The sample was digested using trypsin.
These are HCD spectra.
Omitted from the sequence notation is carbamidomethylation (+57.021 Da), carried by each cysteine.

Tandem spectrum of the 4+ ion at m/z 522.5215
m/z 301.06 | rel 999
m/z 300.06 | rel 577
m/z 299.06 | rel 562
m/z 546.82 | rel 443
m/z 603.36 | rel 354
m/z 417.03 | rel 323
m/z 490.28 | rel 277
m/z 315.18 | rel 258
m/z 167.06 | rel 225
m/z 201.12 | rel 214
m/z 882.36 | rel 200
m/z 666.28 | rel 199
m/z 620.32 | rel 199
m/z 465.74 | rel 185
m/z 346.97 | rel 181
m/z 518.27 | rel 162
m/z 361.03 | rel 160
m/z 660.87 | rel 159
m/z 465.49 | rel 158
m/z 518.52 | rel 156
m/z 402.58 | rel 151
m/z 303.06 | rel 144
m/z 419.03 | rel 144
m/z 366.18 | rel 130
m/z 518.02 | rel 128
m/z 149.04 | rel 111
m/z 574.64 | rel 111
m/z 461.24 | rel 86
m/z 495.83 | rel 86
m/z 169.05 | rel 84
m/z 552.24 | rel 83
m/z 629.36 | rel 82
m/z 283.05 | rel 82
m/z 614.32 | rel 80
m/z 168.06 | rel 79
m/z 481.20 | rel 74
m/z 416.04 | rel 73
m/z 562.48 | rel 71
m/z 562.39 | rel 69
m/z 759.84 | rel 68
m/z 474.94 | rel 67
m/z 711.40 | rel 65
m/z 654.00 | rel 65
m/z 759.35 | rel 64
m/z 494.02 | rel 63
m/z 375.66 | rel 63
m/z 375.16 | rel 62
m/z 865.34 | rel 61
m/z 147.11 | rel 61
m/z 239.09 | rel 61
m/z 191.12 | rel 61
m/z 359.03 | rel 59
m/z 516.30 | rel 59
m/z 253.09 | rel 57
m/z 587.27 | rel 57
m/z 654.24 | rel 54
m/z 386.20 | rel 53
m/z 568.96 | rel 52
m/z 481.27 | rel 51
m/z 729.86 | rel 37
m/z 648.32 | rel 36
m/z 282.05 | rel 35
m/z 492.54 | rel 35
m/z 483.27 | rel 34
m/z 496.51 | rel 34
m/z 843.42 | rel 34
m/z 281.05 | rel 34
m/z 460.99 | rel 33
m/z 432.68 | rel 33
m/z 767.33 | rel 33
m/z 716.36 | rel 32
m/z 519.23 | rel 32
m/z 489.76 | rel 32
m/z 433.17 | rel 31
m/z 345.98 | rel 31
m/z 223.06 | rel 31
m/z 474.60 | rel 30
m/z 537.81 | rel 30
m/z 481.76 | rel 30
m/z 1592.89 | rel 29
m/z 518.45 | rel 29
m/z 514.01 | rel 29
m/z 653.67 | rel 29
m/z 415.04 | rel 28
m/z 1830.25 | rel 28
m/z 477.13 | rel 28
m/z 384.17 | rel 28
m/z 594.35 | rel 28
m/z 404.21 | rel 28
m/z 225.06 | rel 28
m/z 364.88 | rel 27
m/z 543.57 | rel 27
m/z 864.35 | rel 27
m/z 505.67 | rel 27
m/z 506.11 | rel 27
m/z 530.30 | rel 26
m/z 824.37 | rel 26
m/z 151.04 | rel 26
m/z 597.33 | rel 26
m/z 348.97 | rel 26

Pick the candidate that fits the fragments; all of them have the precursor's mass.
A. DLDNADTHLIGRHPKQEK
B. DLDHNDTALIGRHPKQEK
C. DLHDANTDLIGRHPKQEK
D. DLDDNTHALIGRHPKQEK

Answer C: DLHDANTDLIGRHPKQEK. The b and y ion matches total 12 for A, 13 for B, 22 for C and 12 for D.

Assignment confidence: high, 99%
Fragment assignments: y1 = 147.11, a2 = 201.12, y5++ = 315.18, y9+++ = 364.88, b3 = 366.18, b7-H2O++ = 375.16, b7-NH3++ = 375.66, b7++ = 384.17, y3-H2O = 386.20, y10+++ = 402.58, y3 = 404.21, b8-H2O++ = 432.68, b8-NH3++ = 433.17, y16++++ = 465.49, y16++++ iso1 = 465.74, y12+++ = 474.60, b4 = 481.20, y8-H2O++ = 481.27, y8-NH3++ = 481.76, y8++ = 490.28, prec-H2O++++ = 518.02, prec-NH3++++ = 518.27, prec-NH3++++ iso1 = 518.52, y9-H2O++ = 537.81, y9++ = 546.82, b5 = 552.24, y15+++ = 574.64, y10-H2O++ = 594.35, y10++ = 603.36, y16+++ = 620.32, y5 = 629.36, y11++ = 660.87, b6 = 666.28, y12++ = 711.40, b13++ = 729.86, b7 = 767.33, b8-H2O = 864.35, b8-NH3 = 865.34, b8 = 882.36